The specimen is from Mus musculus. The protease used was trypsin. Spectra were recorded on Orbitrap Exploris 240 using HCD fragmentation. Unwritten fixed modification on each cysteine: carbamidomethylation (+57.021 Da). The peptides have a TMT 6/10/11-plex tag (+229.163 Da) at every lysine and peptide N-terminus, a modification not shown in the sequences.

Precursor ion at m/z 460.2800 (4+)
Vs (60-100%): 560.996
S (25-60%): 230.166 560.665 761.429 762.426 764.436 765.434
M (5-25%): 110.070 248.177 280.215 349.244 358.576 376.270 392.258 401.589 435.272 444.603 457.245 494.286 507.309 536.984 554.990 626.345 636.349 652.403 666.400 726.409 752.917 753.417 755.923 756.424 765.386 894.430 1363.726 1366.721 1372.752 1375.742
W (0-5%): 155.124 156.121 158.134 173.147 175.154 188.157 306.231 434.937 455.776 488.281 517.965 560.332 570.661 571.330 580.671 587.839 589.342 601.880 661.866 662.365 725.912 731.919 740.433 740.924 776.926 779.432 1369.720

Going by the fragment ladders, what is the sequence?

The precursor has m/z 460.2800 and charge 4+, which gives a neutral mass of 1837.091 Da.

The y-ion series, read from the C-terminus, with a start of 19.018 (water plus a proton):
y1 376.270: +357.252 = K(+229.16)
y2 507.309: +131.039 = M
y3 636.349: +129.040 = E
y4 765.386: +129.037 = E
y5 894.430: +129.044 = E
Difference between MH+ and the last y ion: 943.67 = tentatively K(+229.16) + K(+229.16), after taking off the terminal +229.16

Result: [gap 943.67]EEEMK, incomplete where a mass is shown.

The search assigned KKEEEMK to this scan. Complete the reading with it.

Gap 943.67 -> (+229.16)-K(+229.16)K(+229.16) (943.679)
Whole peptide: calculated 1837.115 Da, measured 1837.091.

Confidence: very high, 98%
Peak labels:
230.17 → intact tag
358.58 → b3 3+
376.27 → y1
401.59 → b4 3+
444.60 → b5 3+
455.78 → prec-H2O 4+
488.28 → b6 3+
507.31 → y2
601.88 → b4 2+
626.35 → y6 2+
636.35 → y3
666.40 → b5 2+
731.92 → b6 2+
765.39 → y4
894.43 → y5